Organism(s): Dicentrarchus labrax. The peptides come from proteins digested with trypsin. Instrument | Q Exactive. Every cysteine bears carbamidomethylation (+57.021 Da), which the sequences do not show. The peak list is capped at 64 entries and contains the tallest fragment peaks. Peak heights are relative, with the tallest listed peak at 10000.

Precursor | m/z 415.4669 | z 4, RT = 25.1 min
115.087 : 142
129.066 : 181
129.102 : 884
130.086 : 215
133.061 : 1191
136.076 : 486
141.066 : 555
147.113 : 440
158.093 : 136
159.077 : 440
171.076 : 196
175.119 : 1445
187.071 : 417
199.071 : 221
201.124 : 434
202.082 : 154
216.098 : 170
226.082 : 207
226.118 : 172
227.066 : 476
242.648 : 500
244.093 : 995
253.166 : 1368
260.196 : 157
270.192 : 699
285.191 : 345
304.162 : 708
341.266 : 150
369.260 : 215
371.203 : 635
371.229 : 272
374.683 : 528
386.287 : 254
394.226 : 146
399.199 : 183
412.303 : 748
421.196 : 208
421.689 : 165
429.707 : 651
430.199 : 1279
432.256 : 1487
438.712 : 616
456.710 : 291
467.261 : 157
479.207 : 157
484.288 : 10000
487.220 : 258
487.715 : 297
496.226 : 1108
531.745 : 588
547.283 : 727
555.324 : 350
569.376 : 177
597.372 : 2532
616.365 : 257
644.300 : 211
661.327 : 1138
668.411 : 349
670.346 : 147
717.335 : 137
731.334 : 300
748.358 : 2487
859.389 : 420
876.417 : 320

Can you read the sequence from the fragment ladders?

In neutral form, the 4+ precursor at m/z 415.4669 has a mass of 1657.838 Da.

y ions: C-terminus first, starting mass water plus a proton (19.018):
y1 175.119: +156.101 = R
y2 304.162: +129.043 = E
y3 432.256: +128.094 = K
y4 547.283: +115.027 = D
y5 661.327: +114.044 = N
y6 748.358: +87.031 = S
y7 876.417: +128.059 = Q
From the last y ion up to MH+: 782.43 = a gap of unknown composition

b-ion ladder, read starting at the N-terminus, from a single proton (1.007):
b2 270.192: +269.185 = a gap (could be L/I + R, in either order)
b3 369.260: +99.068 = V
b4 484.288: +115.028 = D
b5 597.372: +113.084 = L/I
b6 668.411: +71.039 = A

The complement of y 876.417 lies 115.03 from b 668.411: D

Reading, N- to C-terminus: [gap 269.185]VDLADQSNDKER (unresolved stretches are given as masses). Each L may be isoleucine.

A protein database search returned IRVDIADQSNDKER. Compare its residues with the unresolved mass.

IR weighs 269.185, for the gap of 269.185.
The whole peptide comes to 1657.838 Da, against 1657.838 measured.

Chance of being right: 99%
Fragment annotation:
m/z 158.093: y1-NH3+
m/z 159.077: int AD-CO
m/z 175.119: y1+
m/z 187.071: int AD
m/z 202.082: int SN
m/z 216.098: int QS
m/z 242.648: b4++
m/z 244.093: int DQ
m/z 253.166: b2-NH3+
m/z 270.192: b2+
m/z 304.162: y2+
m/z 341.266: a3+
m/z 369.260: b3+
m/z 371.203: int RVD
m/z 374.683: y6++
m/z 429.707: y7-H2O++
m/z 430.199: y7-NH3++
m/z 432.256: y3+
m/z 438.712: y7++
m/z 467.261: b4-NH3+
m/z 484.288: b4+
m/z 487.220: y8-H2O++
m/z 487.715: y8-NH3++
m/z 496.226: y8++
m/z 531.745: y9++
m/z 547.283: y4+
m/z 569.376: a5+
m/z 597.372: b5+
m/z 644.300: y5-NH3+
m/z 661.327: y5+
m/z 668.411: b6+
m/z 731.334: y6-NH3+
m/z 748.358: y6+
m/z 859.389: y7-NH3+
m/z 876.417: y7+